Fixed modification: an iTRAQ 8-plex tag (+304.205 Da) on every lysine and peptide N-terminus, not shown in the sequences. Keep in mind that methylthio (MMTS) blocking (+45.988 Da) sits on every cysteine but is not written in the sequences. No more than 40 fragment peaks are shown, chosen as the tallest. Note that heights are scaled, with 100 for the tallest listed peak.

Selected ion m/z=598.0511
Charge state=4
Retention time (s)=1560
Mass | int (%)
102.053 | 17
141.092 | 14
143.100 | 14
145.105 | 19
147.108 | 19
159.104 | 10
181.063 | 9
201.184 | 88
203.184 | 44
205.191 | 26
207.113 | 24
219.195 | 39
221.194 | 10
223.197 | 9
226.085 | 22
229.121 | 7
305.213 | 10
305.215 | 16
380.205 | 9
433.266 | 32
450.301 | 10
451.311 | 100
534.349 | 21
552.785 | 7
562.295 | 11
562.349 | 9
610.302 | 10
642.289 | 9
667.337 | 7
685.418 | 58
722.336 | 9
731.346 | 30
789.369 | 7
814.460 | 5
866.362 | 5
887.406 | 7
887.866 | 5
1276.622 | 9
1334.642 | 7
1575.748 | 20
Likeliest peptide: QEEERQDGGQNESFK [0.99]
Chemical formula: C85[13C]14H157N29[15N]2O37 | Calculated monoisotopic mass: 2388.1767 Da | Bond coverage: 8 of 14 | Measured neutral mass: 2388.175 Da | Order not shown by the fragments: E2-Q6, G9-Q10, S13-F14
Fragment ions: y1 (451.311), y3 (685.418), b1 (433.266), b10^2 (731.346), b11 (1575.748), b7^2 (610.302), intact tag (305.213), b10-H2O^2 (722.336), b8 (1276.622), b6^2 (552.785), b13-H2O^2 (887.406), y4 (814.460)

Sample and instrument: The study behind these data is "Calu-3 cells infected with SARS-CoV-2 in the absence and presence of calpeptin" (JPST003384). organism=Homo sapiens. The sample: strain: Calu-3; material: cells. Cleaved with trypsin. The mass spectrometer used for acquisition was TripleTOF 5600.